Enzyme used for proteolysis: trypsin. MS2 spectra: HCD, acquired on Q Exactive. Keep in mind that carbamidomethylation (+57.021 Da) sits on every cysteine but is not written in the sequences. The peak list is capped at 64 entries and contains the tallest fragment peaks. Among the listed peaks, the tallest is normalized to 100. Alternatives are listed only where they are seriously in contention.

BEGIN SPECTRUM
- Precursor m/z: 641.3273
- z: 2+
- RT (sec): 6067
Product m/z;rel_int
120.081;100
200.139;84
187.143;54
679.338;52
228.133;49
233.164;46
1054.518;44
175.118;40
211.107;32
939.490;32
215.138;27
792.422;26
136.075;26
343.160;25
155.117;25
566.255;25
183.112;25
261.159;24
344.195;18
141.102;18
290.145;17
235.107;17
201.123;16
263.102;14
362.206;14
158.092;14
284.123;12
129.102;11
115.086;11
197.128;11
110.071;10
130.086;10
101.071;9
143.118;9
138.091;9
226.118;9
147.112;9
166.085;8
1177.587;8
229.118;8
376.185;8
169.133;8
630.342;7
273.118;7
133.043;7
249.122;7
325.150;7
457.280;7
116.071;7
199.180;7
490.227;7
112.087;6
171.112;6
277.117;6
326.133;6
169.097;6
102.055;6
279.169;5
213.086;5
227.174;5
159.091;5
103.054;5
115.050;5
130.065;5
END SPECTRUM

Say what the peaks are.
175.118 y1
290.145 y2
566.255 y4
679.338 y5
792.422 y6
939.490 y7
1054.518 y8
228.133 b2
343.160 b3
490.227 b4
158.092 y1-NH3
273.118 y2-NH3
211.107 b2-NH3
325.150 b3-H2O
326.133 b3-NH3
200.139 a2
199.180 internal II-CO
201.123 internal LD-CO
227.174 internal II
229.118 internal LD
233.164 internal FI-CO
235.107 internal DF-CO
249.122 internal FE-CO
261.159 internal FI
263.102 internal DF
277.117 internal FE
376.185 internal LDF
102.055 E immonium
112.087 R-NH3 immonium
120.081 F immonium

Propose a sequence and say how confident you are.
NLDFIIFEDR
Confidence: 99%

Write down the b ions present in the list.
b2, b3 and b4.

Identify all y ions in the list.
y1, y2, y4, y5, y6, y7 and y8.

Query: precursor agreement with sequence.
m/z (calc) = 641.3273; error = 0.0 ppm.

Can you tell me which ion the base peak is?
m/z 120.081 = F immonium; the immonium ion of phenylalanine.